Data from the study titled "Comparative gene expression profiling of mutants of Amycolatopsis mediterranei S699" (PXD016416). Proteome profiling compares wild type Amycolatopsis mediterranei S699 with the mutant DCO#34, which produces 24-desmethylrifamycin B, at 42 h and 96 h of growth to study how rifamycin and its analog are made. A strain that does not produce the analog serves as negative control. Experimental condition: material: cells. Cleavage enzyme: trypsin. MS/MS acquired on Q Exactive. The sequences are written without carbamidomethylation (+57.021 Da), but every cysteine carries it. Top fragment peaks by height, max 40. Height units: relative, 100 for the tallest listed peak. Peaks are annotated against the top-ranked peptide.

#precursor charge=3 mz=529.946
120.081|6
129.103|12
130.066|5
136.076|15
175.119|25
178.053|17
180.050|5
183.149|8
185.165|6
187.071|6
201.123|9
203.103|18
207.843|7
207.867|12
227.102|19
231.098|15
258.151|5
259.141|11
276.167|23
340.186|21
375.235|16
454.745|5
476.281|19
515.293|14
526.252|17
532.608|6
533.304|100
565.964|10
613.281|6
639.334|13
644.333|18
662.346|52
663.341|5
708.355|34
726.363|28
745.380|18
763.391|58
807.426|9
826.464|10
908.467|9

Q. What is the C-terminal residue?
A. Arginine, symbol R.

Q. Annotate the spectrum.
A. {"175.119": "y1 +R", "276.167": "y2 +T", "375.235": "y3 +V", "476.281": "y4 +T", "533.304": "y5 +G", "662.346": "y6 +E", "763.391": "y7 +T", "340.186": "b3 +LPE", "639.334": "b6 +LGE", "726.363": "b7 +S", "259.141": "y2-NH3", "515.293": "y5-H2O", "258.151": "y5-H2O 2+", "644.333": "y6-H2O", "745.380": "y7-H2O", "708.355": "b7-H2O", "807.426": "b8-H2O", "908.467": "b9-H2O", "183.149": "a2", "187.071": "internal GE", "201.123": "internal VT", "203.103": "internal TE-CO", "227.102": "internal PE", "231.098": "internal TE", "526.252": "internal PELGE", "613.281": "internal PELGES"}

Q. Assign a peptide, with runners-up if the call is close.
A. LPELGESVTEGTVTR (prob. 0.99)

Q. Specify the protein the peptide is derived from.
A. Dihydrolipoamide acetyltransferase component of pyruvate dehydrogenase complex (RAM_11045, A0A9R0NU52), residues 7 to 21.

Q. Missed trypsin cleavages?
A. Zero missed sites.

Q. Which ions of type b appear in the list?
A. b3, b6 and b7.

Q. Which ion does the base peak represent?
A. mz=533.304; ion=y5; description=the last 5 residues (GTVTR), charge 1+